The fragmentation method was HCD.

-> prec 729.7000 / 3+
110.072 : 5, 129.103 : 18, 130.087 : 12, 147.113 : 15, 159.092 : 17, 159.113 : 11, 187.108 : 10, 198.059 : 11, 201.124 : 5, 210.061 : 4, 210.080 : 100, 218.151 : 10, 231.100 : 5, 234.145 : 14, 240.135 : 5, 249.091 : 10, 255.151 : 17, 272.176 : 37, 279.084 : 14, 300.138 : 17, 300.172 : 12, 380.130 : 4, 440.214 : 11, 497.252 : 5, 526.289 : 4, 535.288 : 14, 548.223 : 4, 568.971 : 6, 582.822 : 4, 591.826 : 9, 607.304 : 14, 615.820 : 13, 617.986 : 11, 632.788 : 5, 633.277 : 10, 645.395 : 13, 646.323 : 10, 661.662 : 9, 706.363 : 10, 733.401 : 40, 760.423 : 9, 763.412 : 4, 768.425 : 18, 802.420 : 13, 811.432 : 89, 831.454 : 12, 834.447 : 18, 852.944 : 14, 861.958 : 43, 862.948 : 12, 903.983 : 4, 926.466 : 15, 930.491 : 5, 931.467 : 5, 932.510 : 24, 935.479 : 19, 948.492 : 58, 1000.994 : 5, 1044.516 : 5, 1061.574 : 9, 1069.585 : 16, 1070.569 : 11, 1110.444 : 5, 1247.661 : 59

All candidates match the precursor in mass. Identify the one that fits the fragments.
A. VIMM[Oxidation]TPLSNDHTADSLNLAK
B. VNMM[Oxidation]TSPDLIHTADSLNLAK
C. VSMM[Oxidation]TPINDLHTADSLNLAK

Choice C, VSMM[Oxidation]TPINDLHTADSLNLAK. Count of matched b and y ions: 10 for A, 10 for B and 15 for C.

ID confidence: very strong
Fragment annotation: y1 at 147.113, y2 at 218.151, y6 at 645.395, y7 at 760.423, y8 at 831.454, y9 at 932.510, y10(2+) at 535.288, y11(2+) at 591.826, y13(2+) at 706.363, y15(2+) at 811.432, y16(2+) at 861.958, y17(2+) at 935.479, y18(2+) at 1000.994, y19(2+) at 1044.516, b2 at 187.108, y1-H2O at 129.103, y1-NH3 at 130.087, y2-NH3 at 201.124, y10-H2O(2+) at 526.289, y11-H2O(2+) at 582.822, y15-H2O(2+) at 802.420, y16-H2O(2+) at 852.944, y17-H2O(2+) at 926.466, b3-H2O at 300.138, b5-H2O at 548.223, a2 at 159.113, internal M[Oxidation]T at 249.091, internal MM[Oxidation] at 279.084, internal MM[Oxidation]T at 380.130, internal PIND at 440.214, imm. H at 110.072